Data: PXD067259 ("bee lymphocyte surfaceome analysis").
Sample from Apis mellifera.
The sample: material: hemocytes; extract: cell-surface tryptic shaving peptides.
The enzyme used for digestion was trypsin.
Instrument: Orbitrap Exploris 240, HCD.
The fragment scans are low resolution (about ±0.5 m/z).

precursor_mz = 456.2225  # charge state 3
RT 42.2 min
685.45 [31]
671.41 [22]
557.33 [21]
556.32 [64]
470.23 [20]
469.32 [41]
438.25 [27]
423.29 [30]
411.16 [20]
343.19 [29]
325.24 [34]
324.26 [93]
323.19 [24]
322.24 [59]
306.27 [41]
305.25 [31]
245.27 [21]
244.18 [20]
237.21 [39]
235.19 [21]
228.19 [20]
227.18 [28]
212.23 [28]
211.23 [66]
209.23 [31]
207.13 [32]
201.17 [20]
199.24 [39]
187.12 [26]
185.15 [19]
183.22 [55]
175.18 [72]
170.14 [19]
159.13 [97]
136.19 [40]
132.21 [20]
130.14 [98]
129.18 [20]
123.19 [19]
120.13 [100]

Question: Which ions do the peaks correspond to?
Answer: y1 +R 175.18 | y2 +F 322.24 | y3 +F 469.32 | y3 2+ 235.19 | y4 +S 556.32 | y5 +D 671.41 | b2 +SV 187.12 | b3 +H 324.26 | b4 +V 423.29 | imm F 120.13 | imm W 159.13 | y4 M+1 557.33

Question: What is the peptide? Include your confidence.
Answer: SVHVSWDSFFR
Confidence in the match: almost certain, 99%

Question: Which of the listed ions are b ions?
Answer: b2, b3 and b4.